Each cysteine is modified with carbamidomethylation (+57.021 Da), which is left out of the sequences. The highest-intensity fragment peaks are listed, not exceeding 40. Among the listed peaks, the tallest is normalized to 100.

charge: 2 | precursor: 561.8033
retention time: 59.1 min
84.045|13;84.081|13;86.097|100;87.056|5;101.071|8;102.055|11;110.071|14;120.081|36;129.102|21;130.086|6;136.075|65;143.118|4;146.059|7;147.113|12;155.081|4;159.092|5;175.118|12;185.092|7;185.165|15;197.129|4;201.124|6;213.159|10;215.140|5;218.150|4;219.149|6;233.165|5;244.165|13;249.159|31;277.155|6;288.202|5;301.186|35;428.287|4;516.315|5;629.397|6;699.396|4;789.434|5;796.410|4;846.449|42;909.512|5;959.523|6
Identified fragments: y1 at 175.118; y2 at 288.202; y4 at 516.315; y5 at 629.397; y6 at 789.434; y7 at 846.449; b2 at 277.155; a2 at 249.159; internal VL-CO at 185.165; internal VL at 213.159; Imm-E-H2O at 84.045; Imm-L/I at 86.097; Imm-E at 102.055; Imm-Y at 136.075
ID: YLGCIEVLR 99%
Modified residues: only the fixed ones
Formula: C50H83N13O14S
Matched intensity: 57%
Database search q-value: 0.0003
From protein: SHC-transforming protein 3 (SHC3, Q92529)
Location: 159-167
Protein's organism: Homo sapiens
Observed mass: 1121.592 Da
Residues whose order the peaks leave open: Y1-L2, E6-V7

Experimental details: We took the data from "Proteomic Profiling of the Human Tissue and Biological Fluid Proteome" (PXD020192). Origin (species): Homo sapiens. The sample: material: frontal cortex; clinical group: normal. Proteins were cut into peptides with trypsin. Spectra were recorded on Q Exactive HF using HCD fragmentation.